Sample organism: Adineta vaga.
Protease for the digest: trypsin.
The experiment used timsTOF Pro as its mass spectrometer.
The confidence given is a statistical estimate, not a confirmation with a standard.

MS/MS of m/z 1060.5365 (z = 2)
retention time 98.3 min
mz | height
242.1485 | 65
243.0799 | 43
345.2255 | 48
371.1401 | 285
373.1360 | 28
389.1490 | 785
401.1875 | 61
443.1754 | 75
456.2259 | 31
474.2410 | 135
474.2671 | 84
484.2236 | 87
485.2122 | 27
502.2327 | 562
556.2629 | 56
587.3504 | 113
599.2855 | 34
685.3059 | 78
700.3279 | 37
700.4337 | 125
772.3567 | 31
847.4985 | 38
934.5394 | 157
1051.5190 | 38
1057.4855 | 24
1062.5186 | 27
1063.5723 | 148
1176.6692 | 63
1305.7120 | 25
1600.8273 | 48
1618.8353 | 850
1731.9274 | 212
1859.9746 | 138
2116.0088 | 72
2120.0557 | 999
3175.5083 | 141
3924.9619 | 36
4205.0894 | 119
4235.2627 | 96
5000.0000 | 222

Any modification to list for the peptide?
No, there is none to report.

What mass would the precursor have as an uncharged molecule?
A neutral mass of 2119.058 Da follows from (m/z − 1.00728) × 2.

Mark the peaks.
y3 +AVR at 345.23; y4 +E at 474.27; y5 +I at 587.35; y6 +I at 700.43; y7 +F at 847.50; y8 +S at 934.54; y9 +E at 1063.57; y10 +I at 1176.67; y11 +E at 1305.71; y14 +PTD at 1618.84; y15 +I at 1731.93; y16 +Q at 1859.97; b3 +EMQ at 389.15; b4 +I at 502.23; b5 +P at 599.29; b6 +T at 700.33; b9 +DEI at 1057.49; y14-H2O at 1600.83; b2-H2O at 243.08; b3-H2O at 371.14; b4-H2O at 484.22; b4-NH3 at 485.21; a4 at 474.24; precursor-H2O++ at 1051.52; precursor at 2120.06; int QI at 242.15; int PTDE at 443.18; int PTDEI at 556.26; int PTDEIE at 685.31

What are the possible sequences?
EMQIPTDEIESFIIEAVR
Est. probability: 0.99